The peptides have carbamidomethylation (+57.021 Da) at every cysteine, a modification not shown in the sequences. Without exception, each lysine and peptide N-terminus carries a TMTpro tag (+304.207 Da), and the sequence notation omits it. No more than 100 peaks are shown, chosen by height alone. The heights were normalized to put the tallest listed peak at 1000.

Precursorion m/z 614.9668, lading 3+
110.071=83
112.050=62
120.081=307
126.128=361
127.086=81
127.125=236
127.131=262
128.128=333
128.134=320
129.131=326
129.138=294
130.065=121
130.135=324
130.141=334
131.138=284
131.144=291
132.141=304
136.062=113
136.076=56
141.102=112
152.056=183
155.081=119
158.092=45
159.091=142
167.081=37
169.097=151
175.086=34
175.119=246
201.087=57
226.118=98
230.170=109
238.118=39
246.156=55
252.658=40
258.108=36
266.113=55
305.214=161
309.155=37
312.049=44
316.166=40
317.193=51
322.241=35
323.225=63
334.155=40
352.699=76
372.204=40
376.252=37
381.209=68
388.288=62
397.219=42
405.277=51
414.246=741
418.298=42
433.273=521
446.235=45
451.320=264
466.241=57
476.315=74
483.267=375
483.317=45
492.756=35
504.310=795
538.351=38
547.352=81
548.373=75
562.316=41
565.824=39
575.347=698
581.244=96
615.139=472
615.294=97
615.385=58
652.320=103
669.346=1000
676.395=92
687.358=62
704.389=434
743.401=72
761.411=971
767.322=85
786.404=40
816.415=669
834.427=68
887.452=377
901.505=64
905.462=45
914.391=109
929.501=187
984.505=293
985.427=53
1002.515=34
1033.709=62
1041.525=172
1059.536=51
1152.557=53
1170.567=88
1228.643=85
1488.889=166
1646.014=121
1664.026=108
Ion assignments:
imm F: 120.081
tag reporter: 126.128
int(GP-CO): 127.086
tag reporter: 127.125
tag reporter: 127.131
tag reporter: 128.128
tag reporter: 128.134
tag reporter: 129.131
tag reporter: 129.138
tag reporter: 130.135
tag reporter: 130.141
tag reporter: 131.138
tag reporter: 131.144
tag reporter: 132.141
int(PA-CO): 141.102
int(GP): 155.081
y1-NH3: 158.092
imm W: 159.091
int(PA): 169.097
y1: 175.119
int(AE): 201.087
int(GPA): 226.118
y2: 246.156
int(AEG): 258.108
tag ion: 305.214
int(PAF): 316.166
y3: 317.193
int(FW): 334.155
y4-NH3: 397.219
a1: 405.277
y4: 414.246
b1: 433.273
a2: 476.315
y5-H3PO4: 483.267
y9-H3PO4^2: 492.756
b2: 504.310
a3: 547.352
b3: 575.347
y5: 581.244
y6-H3PO4: 669.346
a4: 676.395
b4-NH3: 687.358
b4: 704.389
b5-H2O: 743.401
b5: 761.411
y6: 767.322
y7-H3PO4: 816.415
y8-H3PO4: 887.452
a7: 901.505
y7: 914.391
b7: 929.501
y9-H3PO4: 984.505
y8: 985.427
y10-H3PO4: 1041.525
b8-NH3: 1059.536
y11-H3PO4: 1170.567
Possible sequences:
- QAAEGPAFWS[Phospho]PAAR (0.99)
Theoretical neutral mass: 1841.8786 Da; Mass error: -0.0 ppm; Matched intensity: 79%; Backbone bonds with an ion: 13 of 13; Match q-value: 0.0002; From protein: Protein TMED8 (Tmed8, Q3UHI4); Location: 5-18; Order taken from the database: none

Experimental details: Species sampled: Mus musculus. Sample details: material: chondrocytes; extract: phosphopeptide enriched (Fe-NTA); fraction: 06. The protein sample was treated with trypsin for digestion. The spectra were recorded on Orbitrap Fusion Lumos.